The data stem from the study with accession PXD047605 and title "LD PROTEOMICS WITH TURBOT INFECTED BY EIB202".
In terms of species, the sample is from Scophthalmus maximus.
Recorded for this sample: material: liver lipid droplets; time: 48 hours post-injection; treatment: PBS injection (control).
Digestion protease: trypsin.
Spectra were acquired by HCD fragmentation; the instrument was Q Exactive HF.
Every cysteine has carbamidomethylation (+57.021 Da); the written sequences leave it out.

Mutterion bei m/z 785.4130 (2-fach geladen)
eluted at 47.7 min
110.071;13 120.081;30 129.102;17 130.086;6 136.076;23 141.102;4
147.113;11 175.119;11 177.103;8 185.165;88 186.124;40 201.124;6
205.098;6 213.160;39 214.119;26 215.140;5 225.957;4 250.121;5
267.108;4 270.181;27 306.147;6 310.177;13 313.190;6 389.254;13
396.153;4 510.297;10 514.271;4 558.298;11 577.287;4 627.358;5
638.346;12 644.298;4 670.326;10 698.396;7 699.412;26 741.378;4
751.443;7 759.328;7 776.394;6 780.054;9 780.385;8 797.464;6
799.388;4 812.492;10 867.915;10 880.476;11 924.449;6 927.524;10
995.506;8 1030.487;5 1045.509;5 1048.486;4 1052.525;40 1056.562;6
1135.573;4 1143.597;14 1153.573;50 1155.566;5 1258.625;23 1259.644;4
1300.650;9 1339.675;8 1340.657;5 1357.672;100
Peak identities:
1357.67	y12
185.17	a2
1153.57	y10
1052.53	y9
213.16	b2
120.08	imm. F
270.18	b3
136.08	imm. Y
129.10	y1-H2O
310.18	y2
638.35	y5
147.11	y1
880.48	y7
510.30	y4
670.33	y12-H2O 2+
1300.65	y11
177.10	int. GF-CO
1339.68	y12-H2O
995.51	y8
751.44	y6
306.15	int. GFT
201.12	int. TV
776.39	precursor-H2O 2+
205.10	int. GF
130.09	y1-NH3
1340.66	y12-NH3
1135.57	y10-H2O
577.29	y10 2+
Best candidate: VIGFTGDEIQTVYK
ID confidence: high, 99%
PTMs: none
Molecular formula: C72H112N16O23
Theoretical neutral mass: 1568.8086 Da
Mass error: +1.8 ppm
Intensity explained: 63%
Cleavages seen: 11 of 13
Order not shown by the fragments: V1-I2, T11-V12
Probably mixed in: SSSCMEHDPYSLYVALNPQR (3+, m/z 785.36): y1 175.12, y4 514.27, y5 627.36, y6 698.40, y7 797.46